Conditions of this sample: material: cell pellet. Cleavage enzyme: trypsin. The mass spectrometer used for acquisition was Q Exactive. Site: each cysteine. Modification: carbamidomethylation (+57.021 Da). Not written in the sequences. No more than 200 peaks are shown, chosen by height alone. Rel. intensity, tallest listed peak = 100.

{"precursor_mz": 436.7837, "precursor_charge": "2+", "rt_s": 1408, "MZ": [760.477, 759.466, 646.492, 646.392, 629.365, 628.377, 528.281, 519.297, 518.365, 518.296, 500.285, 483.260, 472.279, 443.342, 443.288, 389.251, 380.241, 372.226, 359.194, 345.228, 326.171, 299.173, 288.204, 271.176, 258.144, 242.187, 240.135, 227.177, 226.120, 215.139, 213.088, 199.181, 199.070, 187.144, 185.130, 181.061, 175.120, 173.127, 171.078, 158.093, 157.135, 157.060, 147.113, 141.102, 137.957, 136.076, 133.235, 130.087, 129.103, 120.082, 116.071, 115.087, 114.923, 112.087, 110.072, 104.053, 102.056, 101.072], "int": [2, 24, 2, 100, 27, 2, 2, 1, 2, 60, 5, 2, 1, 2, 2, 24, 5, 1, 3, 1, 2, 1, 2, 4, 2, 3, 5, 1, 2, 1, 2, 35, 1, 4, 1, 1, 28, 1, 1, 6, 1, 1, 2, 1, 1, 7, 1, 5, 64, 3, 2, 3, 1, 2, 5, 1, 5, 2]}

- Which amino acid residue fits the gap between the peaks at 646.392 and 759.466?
  Peak-to-peak difference 113.074; matches leucine or isoleucine (L/I), residue mass 113.084.

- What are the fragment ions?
  - 175.120: y1 +R
- 288.204: y2 +I
- 389.251: y3 +T
- 518.296: y4 +E
- 646.392: y5 +K
- 759.466: y6 +L
- 380.241: y6++
- 227.177: b2 +LL
- 158.093: y1-NH3
- 271.176: y2-NH3
- 372.226: y3-NH3
- 500.285: y4-H2O
- 628.377: y5-H2O
- 629.365: y5-NH3
- 199.181: a2
- 187.144: internal TI-CO
- 215.139: internal TI
- 240.135: internal KE-H2O
- 242.187: internal LK
- 258.144: internal KE
- 359.194: internal KET
- 472.279: internal LKET
- 102.056: imm(E)
- 112.087: imm(R-NH3)
- 519.297: y4 iso1

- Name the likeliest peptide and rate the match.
  LLKETIR
Match confidence: firm, 99%

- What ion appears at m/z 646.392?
  m/z 646.392: y5, the last 5 residues (KETIR), charge 1+.

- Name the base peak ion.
  The peak at m/z 646.392 is y5: the last 5 residues (KETIR), charge 1+.